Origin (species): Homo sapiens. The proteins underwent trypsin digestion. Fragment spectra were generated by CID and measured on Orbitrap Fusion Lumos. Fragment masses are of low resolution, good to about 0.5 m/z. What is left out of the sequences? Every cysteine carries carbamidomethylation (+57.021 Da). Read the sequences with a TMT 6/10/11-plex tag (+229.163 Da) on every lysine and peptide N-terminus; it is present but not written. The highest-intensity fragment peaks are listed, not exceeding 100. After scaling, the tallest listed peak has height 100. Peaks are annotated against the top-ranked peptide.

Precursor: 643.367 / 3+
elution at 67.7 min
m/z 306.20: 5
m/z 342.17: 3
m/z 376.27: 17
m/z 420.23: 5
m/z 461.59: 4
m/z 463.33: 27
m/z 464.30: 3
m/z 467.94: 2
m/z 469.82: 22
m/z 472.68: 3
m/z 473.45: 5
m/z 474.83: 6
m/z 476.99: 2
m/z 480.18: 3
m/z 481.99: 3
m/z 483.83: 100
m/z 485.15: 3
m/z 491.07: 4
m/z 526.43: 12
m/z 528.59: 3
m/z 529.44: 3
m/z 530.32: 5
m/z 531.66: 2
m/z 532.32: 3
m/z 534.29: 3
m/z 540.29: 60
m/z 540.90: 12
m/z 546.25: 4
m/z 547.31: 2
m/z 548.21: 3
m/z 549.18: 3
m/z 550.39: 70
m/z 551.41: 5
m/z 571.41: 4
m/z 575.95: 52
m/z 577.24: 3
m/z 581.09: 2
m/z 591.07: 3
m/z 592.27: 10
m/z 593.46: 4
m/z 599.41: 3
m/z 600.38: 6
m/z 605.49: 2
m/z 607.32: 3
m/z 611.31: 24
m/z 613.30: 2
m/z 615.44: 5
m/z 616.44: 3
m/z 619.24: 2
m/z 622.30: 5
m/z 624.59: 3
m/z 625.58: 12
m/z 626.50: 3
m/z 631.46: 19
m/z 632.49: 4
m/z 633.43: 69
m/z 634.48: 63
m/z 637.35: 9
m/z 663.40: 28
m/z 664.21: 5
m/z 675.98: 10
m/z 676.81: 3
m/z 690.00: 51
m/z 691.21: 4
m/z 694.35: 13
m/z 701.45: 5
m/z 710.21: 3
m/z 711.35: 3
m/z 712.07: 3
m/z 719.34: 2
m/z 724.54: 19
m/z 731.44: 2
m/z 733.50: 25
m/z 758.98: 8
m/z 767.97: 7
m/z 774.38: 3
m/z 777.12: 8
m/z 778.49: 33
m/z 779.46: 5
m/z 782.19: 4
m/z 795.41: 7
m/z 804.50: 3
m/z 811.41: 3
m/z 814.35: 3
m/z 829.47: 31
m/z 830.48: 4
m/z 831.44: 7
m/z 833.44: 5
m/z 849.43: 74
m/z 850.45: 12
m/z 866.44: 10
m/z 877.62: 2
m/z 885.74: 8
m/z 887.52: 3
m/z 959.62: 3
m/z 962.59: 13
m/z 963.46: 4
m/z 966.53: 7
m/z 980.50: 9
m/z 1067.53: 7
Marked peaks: 376.27 = y1 | 463.33 = y2 | 464.30 = y2 M+1 | 483.83 = b6^2 | 540.29 = b7^2 | 550.39 = y3 | 551.41 = y3 M+1 | 575.95 = b8^2 | 600.38 = b3 | 633.43 = b9^2 | 637.35 = p-H2O^3 | 663.40 = y4 | 664.21 = y4 M+1 | 690.00 = b10^2 | 701.45 = b4 | 724.54 = b11-H2O^2 | 733.50 = b11^2 | 778.49 = y5 | 779.46 = y5 M+1 | 829.47 = b5 | 830.48 = b5 M+1 | 849.43 = y6 | 850.45 = y6 M+1 | 962.59 = y7 | 963.46 = y7 M+1 | 966.53 = b6
Match: EQITQHIADLSSK
Chance of being right: 99%
Alternative assignments: -
Modifications: only the fixed ones | Molecular formula: C78[13C]8H144N20[15N]2O27 | Theoretical neutral mass: 1927.0780 Da | Share of listed intensity explained: 62% | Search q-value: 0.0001 | From protein: DNA ligase 3 (LIG3, P49916) | Position in protein: 175-187